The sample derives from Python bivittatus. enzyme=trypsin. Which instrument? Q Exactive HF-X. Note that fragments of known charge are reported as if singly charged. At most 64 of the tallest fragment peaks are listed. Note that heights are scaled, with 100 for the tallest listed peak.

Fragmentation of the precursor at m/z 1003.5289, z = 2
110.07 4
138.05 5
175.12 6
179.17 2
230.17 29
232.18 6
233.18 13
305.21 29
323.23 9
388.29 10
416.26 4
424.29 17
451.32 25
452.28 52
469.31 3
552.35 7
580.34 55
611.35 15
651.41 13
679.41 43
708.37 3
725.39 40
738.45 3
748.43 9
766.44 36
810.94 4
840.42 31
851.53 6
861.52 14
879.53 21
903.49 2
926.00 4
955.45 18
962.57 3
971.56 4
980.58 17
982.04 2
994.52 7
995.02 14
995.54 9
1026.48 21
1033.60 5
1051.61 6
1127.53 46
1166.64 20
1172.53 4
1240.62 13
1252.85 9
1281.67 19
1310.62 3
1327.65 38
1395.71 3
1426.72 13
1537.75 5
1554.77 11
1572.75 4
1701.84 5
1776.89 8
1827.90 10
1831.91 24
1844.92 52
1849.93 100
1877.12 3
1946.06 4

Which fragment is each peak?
{"y1 +K[TMTpro]": 451.32, "y2 +C[Carbamidomethyl]": 611.35, "y3 +N": 725.39, "y4 +D": 840.42, "y5 +D": 955.45, "y6 +A": 1026.48, "y7 +T": 1127.53, "y8 +I": 1240.62, "y9 +S": 1327.65, "y10 +V": 1426.72, "y11 +Q": 1554.77, "b1 +[TMTpro]-F": 452.28, "b2 +Q": 580.34, "b3 +V": 679.41, "b4 +S": 766.44, "b5 +I": 879.53, "b6 +T": 980.58, "b7 +A": 1051.61, "b8 +D": 1166.64, "b9 +D": 1281.67, "b10 +N": 1395.71, "y3-NH3": 708.37, "y9-NH3": 1310.62, "b4-H2O": 748.43, "b5-H2O": 861.52, "b6-H2O": 962.57, "b7-H2O": 1033.60, "a1": 424.29, "a2": 552.35, "a3": 651.41, "a4": 738.45, "a5": 851.53, "p-H2O++": 994.52, "p-NH3++": 995.02, "intact tag": 305.21}

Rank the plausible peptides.
[TMTpro]-FQVSITADDNC[Carbamidomethyl]K[TMTpro] (prob. 99%)

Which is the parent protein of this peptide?
Blood vessel epicardial substance (BVES, A0A9F2MYN1), residues 214 to 225.